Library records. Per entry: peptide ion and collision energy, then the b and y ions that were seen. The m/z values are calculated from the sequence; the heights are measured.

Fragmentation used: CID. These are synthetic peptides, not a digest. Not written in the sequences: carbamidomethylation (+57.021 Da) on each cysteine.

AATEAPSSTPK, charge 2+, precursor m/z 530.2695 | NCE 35
244.129 15 b3
345.213 5 y3
373.172 10 b4
432.245 3 y4
444.209 34 b5
459.232 100 y9++
494.751 19 y10++
519.277 4 y5
616.330 91 y6
628.294 3 b7
687.367 52 y7
715.326 5 b8
816.373 27 b9
913.426 3 b10
917.457 13 y9

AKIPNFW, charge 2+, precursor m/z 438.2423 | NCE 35
200.139 65 b2
205.097 29 y1
205.642 2 b4++
262.663 3 b5++
313.223 49 b3
336.197 2 b6++
352.166 14 y2
402.724 3 y6++
410.276 11 b4
466.208 8 y3
524.319 9 b5
563.261 94 y4
671.388 49 b6
676.345 100 y5
804.440 2 y6

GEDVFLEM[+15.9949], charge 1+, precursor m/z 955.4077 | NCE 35
295.096 2 y2
401.167 3 b4
408.180 17 y3
548.235 7 b5
555.248 26 y4
654.317 6 y5
661.319 50 b6
769.344 6 y6
790.362 100 b7

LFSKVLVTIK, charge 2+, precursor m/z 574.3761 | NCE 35
260.197 8 y2
261.160 18 b2
287.202 2 y5++
288.181 1 b5++
344.723 2 b6++
348.192 9 b3
361.245 23 y3
394.257 1 b7++
400.784 5 y7++
444.300 52 y8++
444.781 34 b8++
460.313 23 y4
476.287 8 b4
501.323 3 b9++
517.834 38 y9++
672.465 68 y6
688.439 14 b6
787.508 22 b7
800.560 23 y7
887.592 100 y8
888.555 71 b8
1001.639 18 b9
1034.661 4 y9

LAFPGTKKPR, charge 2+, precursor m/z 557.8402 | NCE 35
175.119 2 y1
185.128 3 b2
272.172 6 y2
315.208 2 y5++
332.197 3 b3
343.719 5 y6++
392.245 100 y7++
400.267 9 y3
429.250 2 b4
465.780 77 y8++
470.784 4 b9++
501.298 15 y9++
528.362 14 y4
629.409 4 y5
686.431 11 y6
715.414 1 b7
783.484 57 y7
843.509 4 b8
930.552 4 y8
940.561 1 b9